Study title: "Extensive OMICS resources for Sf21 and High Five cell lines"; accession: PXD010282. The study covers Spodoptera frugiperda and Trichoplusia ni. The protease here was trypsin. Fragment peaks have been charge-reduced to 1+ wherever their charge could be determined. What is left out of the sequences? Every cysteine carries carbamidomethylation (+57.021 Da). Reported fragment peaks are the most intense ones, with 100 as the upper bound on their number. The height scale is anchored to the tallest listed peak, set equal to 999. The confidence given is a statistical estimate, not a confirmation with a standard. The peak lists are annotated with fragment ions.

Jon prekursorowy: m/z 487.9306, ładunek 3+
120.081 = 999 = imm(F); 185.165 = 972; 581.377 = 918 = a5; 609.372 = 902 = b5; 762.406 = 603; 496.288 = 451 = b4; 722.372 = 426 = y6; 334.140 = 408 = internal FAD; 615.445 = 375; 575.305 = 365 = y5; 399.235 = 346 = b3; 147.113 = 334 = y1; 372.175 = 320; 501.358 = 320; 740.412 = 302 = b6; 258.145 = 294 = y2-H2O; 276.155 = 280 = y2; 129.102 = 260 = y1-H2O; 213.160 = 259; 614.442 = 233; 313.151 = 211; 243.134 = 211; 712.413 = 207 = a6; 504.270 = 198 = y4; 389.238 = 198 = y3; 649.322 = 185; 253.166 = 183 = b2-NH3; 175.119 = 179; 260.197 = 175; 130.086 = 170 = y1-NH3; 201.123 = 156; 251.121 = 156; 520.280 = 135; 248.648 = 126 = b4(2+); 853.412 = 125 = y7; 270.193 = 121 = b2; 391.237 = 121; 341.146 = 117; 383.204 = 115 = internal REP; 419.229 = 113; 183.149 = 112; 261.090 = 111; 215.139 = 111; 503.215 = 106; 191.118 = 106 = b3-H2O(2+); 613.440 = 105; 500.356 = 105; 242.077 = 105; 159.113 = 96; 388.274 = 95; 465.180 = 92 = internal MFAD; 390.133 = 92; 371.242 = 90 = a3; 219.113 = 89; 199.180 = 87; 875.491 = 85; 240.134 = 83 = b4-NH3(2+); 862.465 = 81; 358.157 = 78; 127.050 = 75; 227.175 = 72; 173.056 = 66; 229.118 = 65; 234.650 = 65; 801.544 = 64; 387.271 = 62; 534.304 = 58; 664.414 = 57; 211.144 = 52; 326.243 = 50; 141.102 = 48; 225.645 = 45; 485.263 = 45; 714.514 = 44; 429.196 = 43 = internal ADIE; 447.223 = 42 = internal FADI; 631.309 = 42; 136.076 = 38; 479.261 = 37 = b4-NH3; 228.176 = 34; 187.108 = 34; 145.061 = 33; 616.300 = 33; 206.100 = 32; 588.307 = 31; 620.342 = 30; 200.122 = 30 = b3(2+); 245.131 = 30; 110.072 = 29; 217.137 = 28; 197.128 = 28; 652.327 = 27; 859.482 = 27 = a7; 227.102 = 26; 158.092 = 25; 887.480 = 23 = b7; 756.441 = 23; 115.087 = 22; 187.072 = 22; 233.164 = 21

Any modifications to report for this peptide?
No.

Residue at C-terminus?
Lysine, i.e. K.

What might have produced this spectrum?
LREPLMFADIEK
Conf.: 0.99

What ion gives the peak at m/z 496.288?
Ion b4 is the peak at m/z 496.288: the first 4 residues (LREP), charge 1+.

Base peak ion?
The ion imm(F) gives the peak at m/z 120.081; it corresponds to the immonium ion of phenylalanine.

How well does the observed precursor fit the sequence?
Theoretical m/z 487.9305; mass error +0.2 ppm.